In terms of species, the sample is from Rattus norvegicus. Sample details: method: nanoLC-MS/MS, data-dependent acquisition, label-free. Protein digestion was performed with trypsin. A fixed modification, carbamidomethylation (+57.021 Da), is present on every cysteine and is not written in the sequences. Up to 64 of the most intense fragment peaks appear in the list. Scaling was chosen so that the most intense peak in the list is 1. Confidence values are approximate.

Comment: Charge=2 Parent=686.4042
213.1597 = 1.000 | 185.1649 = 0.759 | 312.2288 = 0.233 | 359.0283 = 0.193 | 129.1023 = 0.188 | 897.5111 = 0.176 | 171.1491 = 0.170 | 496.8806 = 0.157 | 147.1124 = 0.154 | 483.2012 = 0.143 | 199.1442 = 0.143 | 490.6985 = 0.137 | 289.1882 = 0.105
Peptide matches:
- IVVVGAGM(ox)AGLVAAK (0.70)
- something unlisted (0.30)
Ion assignments:
213.1597 = 1.000 <b2> | 185.1649 = 0.759 <a2> | 312.2288 = 0.233 <b3> | 359.0283 = 0.193 <?> | 129.1023 = 0.188 <y1-H2O> | 897.5111 = 0.176 <y11-CH4SO> | 171.1491 = 0.170 <internal-VV-CO> | 496.8806 = 0.157 <?> | 147.1124 = 0.154 <y1> | 483.2012 = 0.143 <?> | 199.1442 = 0.143 <internal-VV> | 490.6985 = 0.137 <?> | 289.1882 = 0.105 <y3>